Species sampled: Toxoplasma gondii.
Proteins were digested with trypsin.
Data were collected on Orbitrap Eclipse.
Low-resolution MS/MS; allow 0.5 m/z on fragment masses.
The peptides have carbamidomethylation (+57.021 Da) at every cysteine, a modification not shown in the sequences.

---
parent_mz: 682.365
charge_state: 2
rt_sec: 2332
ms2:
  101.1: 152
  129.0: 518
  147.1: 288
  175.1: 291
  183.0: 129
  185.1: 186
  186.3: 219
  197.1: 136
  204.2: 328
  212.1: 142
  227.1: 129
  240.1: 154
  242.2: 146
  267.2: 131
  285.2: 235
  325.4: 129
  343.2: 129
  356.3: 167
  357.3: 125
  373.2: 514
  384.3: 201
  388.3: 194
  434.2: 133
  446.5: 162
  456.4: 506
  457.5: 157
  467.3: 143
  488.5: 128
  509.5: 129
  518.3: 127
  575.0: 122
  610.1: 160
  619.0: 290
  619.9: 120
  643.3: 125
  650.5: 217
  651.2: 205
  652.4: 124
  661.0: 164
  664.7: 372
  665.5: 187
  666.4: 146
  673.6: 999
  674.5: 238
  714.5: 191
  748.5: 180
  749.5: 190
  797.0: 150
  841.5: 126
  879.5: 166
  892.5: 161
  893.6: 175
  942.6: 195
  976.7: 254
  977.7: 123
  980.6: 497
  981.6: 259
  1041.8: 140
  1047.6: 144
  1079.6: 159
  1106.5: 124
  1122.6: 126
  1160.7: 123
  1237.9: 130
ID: KGVVTGGDFDALGK, probability 99%
Modifications: none | Molecular formula: C60H98N16O20 | Monoisotopic mass: 1362.7143 Da | From protein: Cathepsin B (TGME49_249670, A0A125YP92) | Location: 365-378 | Organism: Toxoplasma gondii | Precursor neutral mass: 1362.715 Da | Order not fixed by the main ion series: K1-G2, G6-D8, F9-D10
Peaks accounted for: a1 = 101.1, y1 = 147.1, b2 = 186.3, y2 = 204.2, b3 = 285.2, b4 = 384.3, y4 = 388.3, b5-H2O = 467.3, y6 = 650.5, prec-H2O++ = 673.6, b8 = 714.5, y7-NH3 = 748.5, y9 = 879.5, b10 = 976.7, b10 13C = 977.7, y10 = 980.6, y10 13C = 981.6, b11 = 1047.6, y11 = 1079.6, b12 = 1160.7